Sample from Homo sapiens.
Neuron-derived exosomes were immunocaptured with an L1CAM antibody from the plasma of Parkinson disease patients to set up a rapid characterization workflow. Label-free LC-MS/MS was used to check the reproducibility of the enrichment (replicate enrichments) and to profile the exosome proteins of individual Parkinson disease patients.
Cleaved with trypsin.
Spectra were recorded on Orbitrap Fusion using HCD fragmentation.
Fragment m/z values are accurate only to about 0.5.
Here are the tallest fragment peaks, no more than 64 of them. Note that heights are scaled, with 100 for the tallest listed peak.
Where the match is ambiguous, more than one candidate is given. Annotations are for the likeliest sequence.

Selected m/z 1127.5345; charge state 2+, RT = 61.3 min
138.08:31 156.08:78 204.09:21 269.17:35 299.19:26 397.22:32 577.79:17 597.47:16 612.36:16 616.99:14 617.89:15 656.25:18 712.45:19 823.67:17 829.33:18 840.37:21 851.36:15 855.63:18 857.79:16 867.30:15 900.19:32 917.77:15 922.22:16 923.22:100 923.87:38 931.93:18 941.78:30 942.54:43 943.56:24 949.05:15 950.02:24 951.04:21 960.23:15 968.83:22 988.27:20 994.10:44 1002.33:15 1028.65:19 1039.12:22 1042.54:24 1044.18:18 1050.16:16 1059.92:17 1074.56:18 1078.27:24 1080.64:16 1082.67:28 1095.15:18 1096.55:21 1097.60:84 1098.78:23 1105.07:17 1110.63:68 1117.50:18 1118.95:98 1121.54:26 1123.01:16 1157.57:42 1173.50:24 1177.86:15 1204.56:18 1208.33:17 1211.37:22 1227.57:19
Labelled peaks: 138.08 is y1-H2O, 156.08 is y1, 269.17 is y2, 299.19 is b3, 397.22 is y3, 597.47 is y5, 612.36 is b6, 712.45 is y6 or a7, 840.37 is y7, 1042.54 is y17^2, 1050.16 is b18^2, 1078.27 is y18^2, 1097.60 is y9, 1098.78 is y9 13C, 1118.95 is prec-H2O^2, 1157.57 is b10
Potential peptides: {"VAQLEAQC[Carbamidomethyl]QEPC[Carbamidomethyl]KDTVQIH": "secure"}
Modifications: carbamidomethylation on C8 and carbamidomethylation on C12; Molecular formula: C93H152N28O33S2; Calculated mass: 2253.0518 Da; Backbone bonds with an ion: 10 of 18; Protein match: Fibrinogen gamma chain (FGG, P02679); Position in protein: 154-172; Species: Homo sapiens; Precursor neutral mass: 2253.054 Da